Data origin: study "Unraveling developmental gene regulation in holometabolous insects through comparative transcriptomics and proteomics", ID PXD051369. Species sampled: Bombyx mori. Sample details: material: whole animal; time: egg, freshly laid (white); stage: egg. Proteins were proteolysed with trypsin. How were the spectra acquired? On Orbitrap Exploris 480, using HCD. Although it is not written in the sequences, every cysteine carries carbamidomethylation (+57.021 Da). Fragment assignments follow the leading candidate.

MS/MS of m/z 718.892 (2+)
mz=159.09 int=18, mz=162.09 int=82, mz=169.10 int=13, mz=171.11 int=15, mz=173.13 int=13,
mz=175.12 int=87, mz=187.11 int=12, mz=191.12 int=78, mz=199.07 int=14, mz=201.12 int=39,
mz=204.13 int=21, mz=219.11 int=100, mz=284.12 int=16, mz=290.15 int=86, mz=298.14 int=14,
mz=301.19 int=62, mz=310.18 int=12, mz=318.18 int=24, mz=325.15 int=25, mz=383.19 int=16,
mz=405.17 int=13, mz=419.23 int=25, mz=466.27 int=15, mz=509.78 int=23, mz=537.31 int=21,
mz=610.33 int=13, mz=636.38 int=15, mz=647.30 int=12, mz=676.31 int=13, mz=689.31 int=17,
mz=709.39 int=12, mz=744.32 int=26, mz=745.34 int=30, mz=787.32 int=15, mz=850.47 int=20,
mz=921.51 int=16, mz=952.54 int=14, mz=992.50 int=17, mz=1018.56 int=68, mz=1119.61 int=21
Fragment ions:
* 310.18 = y2
* 466.27 = y4
* 537.31 = y5
* 636.38 = y6
* 850.47 = y8
* 921.51 = y9
* 1018.56 = y10
* 509.78 = y10++
* 1119.61 = y11
* 219.11 = b2
* 318.18 = b3
* 419.23 = b4
* 191.12 = a2
* 284.12 = int PAD
* 383.19 = int PADV
ID: AFVTPADVVAGVYK
Est. probability: 99%
Next best: -
Modified residues: none | Elemental formula: C68H105N15O19 | Theoretical neutral mass: 1435.7711 Da | Share of listed intensity explained: 41% | Bonds covered: 9 of 13